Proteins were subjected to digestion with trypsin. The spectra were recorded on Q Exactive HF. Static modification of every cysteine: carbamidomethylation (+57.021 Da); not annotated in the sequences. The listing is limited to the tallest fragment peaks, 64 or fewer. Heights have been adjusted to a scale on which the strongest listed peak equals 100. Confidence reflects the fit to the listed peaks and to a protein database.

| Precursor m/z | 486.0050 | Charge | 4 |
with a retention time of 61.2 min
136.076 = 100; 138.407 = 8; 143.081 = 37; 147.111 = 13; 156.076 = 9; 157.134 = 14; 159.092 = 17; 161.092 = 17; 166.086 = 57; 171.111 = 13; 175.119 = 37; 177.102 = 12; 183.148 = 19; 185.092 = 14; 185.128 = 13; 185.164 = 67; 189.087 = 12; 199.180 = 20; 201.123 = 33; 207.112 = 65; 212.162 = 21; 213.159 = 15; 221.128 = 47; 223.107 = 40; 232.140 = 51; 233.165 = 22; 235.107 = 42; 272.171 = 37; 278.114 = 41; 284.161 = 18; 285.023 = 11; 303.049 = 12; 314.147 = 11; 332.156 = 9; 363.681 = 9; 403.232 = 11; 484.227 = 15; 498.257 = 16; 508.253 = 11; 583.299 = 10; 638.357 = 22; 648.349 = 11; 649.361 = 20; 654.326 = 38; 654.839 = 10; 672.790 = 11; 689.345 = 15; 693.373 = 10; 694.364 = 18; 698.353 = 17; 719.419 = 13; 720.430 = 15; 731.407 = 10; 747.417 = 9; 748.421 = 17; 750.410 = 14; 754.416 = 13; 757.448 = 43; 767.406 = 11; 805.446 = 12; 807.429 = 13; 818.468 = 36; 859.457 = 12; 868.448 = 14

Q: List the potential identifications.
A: {"STIFPSFVGHTIAVHDGR": 0.99}

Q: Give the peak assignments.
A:
  161.092 a2+
  175.119 y1+
  189.087 b2+
  232.140 y2+
  284.161 b3-H2O+
  484.227 y4+
  498.257 y14+++
  583.299 y5+
  654.326 y6+
  654.839 y12++
  689.345 y13-H2O++
  698.353 y13++
  767.406 y7+
  868.448 y8+

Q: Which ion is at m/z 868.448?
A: m/z 868.448 = y8+; the last 8 residues (TIAVHDGR), charge 1+.

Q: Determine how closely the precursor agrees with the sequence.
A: The calculated m/z equals 486.0049; accordingly, the error equals +0.2 ppm.

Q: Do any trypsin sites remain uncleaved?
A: No missed sites.